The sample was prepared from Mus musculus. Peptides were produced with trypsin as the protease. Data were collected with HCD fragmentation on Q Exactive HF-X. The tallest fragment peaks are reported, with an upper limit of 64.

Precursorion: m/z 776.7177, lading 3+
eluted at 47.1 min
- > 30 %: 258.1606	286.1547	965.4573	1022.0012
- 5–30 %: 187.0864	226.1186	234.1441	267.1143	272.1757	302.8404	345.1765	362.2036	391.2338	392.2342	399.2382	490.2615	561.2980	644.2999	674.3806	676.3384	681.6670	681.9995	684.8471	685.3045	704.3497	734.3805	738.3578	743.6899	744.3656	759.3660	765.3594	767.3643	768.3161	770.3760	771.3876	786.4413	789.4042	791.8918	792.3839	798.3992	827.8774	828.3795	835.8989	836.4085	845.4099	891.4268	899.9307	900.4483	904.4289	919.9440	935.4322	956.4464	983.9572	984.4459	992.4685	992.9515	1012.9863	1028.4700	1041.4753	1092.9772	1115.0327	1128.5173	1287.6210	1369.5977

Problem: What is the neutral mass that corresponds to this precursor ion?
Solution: Neutral mass: 2327.131 Da; formula: (m/z − 1.00728) × 3.

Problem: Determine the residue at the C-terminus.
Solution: Lysine, symbol K.

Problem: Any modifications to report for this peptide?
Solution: No, there is none to report.

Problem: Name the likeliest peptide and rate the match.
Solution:
#1 VWIMQSERGISHDDIAQQSK | 99%

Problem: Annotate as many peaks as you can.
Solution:
1022.0012: y18++
286.1547: b2
965.4573: y17++
258.1606: a2
899.9307: y16++
891.4268: y16-NH3++
399.2382: b3
904.4289: y8
743.6899: y19+++
1128.5173: y10
956.4464: y17-H2O++
835.8989: y15++
789.4042: y7
1012.9863: y18-H2O++
234.1441: y2
828.3795: b14++ M+1
674.3806: y6
792.3839: y14++
1041.4753: y9
771.3876: y7-H2O
1115.0327: y19++
561.2980: y5
681.9995: y18+++ M+1
490.2615: y4
362.2036: y3
827.8774: b14++
345.1765: y3-NH3
983.9572: b17++
770.3760: b13++
704.3497: b12-NH3++
681.6670: y18+++
919.9440: b16++